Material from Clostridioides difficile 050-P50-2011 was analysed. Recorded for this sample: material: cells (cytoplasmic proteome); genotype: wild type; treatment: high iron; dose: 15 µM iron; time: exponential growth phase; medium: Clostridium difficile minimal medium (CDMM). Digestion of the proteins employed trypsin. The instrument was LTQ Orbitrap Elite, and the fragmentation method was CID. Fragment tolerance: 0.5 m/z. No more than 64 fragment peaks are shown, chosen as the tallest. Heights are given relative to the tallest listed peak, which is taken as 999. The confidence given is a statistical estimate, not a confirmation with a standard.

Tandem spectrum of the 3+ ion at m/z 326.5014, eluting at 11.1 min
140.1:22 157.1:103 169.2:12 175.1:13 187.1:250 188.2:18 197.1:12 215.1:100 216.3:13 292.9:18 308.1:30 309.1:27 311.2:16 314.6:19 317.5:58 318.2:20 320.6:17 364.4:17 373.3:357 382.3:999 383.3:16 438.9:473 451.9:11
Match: TLESEKDR
Certainty: 0.99
Precursor error: -0.2 ppm; Intensity explained: 89%; Taxon: Clostridioides difficile; Neutral mass: 976.482 Da; Stretches of unproven order: S4-R8
Annotated peaks: 157.1 y1-H2O; 187.1 a2; 215.1 b2; 317.5 y5 2+; 373.3 y6-H2O 2+; 382.3 y6 2+; 438.9 y7 2+